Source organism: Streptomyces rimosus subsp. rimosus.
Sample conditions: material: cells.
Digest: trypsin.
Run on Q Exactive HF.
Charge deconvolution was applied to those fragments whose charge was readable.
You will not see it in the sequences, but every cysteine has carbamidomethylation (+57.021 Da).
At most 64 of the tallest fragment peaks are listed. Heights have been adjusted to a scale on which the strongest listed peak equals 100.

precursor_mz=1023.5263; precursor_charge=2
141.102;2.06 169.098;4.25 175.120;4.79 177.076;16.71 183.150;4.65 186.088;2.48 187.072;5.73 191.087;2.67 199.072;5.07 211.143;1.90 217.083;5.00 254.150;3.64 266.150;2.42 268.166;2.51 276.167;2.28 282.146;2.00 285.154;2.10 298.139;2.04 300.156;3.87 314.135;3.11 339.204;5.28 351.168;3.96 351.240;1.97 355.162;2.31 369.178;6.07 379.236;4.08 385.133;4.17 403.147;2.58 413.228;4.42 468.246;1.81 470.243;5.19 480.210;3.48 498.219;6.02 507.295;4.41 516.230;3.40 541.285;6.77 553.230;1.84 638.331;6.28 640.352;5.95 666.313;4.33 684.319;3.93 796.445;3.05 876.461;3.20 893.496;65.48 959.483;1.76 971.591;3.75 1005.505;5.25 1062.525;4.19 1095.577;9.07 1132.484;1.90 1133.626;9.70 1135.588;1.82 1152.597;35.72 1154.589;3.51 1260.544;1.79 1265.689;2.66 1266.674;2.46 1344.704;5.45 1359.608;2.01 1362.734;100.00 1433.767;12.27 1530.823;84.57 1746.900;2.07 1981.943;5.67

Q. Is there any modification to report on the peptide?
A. None to report.

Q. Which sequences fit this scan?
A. EGISEPAPIGAMPGVVQHTR
Est. probability: 0.99

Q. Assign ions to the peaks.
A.
141.102	int PA-CO
169.098	int PA
175.120	y1
183.150	int PI-CO
187.072	b2
199.072	int SE-H2O
211.143	int PI
217.083	int SE
254.150	int PGV
266.150	int PAP
268.166	int PIG
276.167	y2
282.146	b3-H2O
298.139	int EPA
300.156	b3
314.135	int SEP
339.204	int APIG
369.178	b4-H2O
379.236	int PAPI
413.228	y3
470.243	int PIGAM
498.219	b5-H2O
507.295	int PAPIGA
516.230	b5
541.285	y4
640.352	y5
666.313	b7-H2O
684.319	b7
796.445	y7
893.496	y8
1095.577	y10
1152.597	y11
1265.689	y12
1362.734	y13
1433.767	y14
1530.823	y15
1746.900	y17

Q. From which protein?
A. Delta-aminolevulinic acid dehydratase (hemB, A0ABY3Z387), residues 45 to 64.

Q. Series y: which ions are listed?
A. y1, y2, y3, y4, y5, y7, y8, y10, y11, y12, y13, y14, y15 and y17.

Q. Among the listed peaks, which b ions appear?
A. b2, b3, b5 and b7.